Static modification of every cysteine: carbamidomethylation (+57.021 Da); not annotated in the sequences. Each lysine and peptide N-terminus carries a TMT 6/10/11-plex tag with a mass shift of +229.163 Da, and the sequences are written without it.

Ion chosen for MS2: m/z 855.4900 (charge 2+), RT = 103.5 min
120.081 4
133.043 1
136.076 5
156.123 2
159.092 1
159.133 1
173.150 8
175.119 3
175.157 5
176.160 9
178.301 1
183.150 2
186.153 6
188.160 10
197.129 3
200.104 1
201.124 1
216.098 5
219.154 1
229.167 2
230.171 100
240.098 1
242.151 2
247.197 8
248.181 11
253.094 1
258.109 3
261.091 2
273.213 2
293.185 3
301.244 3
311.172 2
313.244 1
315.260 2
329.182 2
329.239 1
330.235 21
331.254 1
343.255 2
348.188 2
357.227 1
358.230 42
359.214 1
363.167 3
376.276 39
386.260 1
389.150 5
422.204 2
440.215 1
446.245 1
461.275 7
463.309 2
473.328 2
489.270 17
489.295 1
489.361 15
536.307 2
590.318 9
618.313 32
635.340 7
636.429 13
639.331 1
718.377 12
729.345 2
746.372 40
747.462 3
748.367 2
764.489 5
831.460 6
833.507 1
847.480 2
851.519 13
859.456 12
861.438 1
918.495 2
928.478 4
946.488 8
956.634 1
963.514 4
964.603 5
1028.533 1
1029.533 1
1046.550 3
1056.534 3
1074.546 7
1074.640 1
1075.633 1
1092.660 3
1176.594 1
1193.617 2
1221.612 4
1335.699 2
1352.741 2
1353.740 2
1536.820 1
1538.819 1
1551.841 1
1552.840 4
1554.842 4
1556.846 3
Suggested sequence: QMEQISQFLK
Estimated probability: 0.99
Mods: only the fixed ones; Elemental formula: C71[13C]8H130N16[15N]2O21S; Calculated monoisotopic mass: 1708.9588 Da; Bond coverage: 9 of 9; Neutral mass: 1708.965 Da; Order not shown by the fragments: none
Peaks accounted for: 120.081 imm F, 201.124 int(IS), 216.098 int(SQ), 230.171 tag ion, 240.098 int(EQ-H2O), 242.151 int(QI), 258.109 int(EQ), 261.091 int(ME), 311.172 int(QIS-H2O), 329.182 int(QIS), 330.235 a1, 358.230 b1, 363.167 int(SQF), 376.276 y1, 389.150 int(MEQ), 461.275 a2, 489.270 b2, 489.361 y2, 590.318 a3, 618.313 b3, 636.429 y3, 718.377 a4, 729.345 b4-NH3, 746.372 b4, 747.462 y4-NH3, 764.489 y4, 831.460 a5, 833.507 y5-H2O, 851.519 y5, 859.456 b5, 918.495 a6, 928.478 b6-H2O, 946.488 b6, 964.603 y6, 1046.550 a7, 1056.534 b7-H2O, 1074.546 b7, 1075.633 y7-NH3, 1092.660 y7, 1193.617 a8, 1221.612 b8, 1352.741 y9, 1353.740 y9 iso1

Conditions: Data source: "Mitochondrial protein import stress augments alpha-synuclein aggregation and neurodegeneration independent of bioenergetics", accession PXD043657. The sample originates from Mus musculus. Experimental condition: material: spinal cord, Triton X-100 insoluble fraction; extract: 0.5% Triton X-100 insoluble fraction. The proteins had been digested by trypsin. Instrument | Orbitrap Fusion Lumos.